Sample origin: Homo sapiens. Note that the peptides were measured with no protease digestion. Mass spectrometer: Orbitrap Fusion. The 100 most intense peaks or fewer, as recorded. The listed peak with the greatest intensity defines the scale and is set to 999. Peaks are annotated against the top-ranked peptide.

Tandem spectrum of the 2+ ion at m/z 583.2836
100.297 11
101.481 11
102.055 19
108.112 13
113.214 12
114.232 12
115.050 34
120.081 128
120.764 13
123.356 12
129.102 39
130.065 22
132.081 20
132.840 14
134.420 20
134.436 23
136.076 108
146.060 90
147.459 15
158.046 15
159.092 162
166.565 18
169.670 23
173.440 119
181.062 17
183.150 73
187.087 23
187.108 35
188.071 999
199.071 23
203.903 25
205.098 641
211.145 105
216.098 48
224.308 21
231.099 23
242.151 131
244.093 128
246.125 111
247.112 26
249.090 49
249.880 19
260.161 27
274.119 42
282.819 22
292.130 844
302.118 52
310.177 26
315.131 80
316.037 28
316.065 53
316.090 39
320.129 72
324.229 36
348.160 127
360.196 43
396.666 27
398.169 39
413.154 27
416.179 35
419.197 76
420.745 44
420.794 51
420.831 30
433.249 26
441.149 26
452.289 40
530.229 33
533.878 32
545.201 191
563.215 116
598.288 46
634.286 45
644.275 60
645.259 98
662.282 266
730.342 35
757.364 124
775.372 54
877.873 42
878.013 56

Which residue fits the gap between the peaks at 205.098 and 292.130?
Difference 87.032, in line with serine (S) (residue mass 87.032).

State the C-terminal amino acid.
W = tryptophan.

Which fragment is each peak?
y2 (292.13), y1 (205.10), b6 (662.28), b5-H2O (545.20), immonium W (159.09), b2 (244.09), int(TM[+15.9949]V) (348.16), b7-H2O (757.36), b5 (563.22), b6-NH3 (645.26), b3 (315.13), int(ATM[+15.9949]V) (419.20), int(ATM[+15.9949]) (320.13), b6-H2O (644.28), b7 (775.37), int(ATM[+15.9949]-H2O) (302.12), int(TM[+15.9949]) (249.09), a2 (216.10), b6-CH4SO (598.29), a6 (634.29), int(M[+15.9949]VL) (360.20), y2-H2O (274.12), b4-H2O (398.17), b4 (416.18), int(VS) (187.11), int(M[+15.9949]V) (247.11), y1-H2O (187.09), immonium E (102.06)

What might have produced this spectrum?
NEATM[+15.9949]VLVSW
Confidence: 99%
Not ruled out: none close

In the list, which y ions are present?
y1 and y2.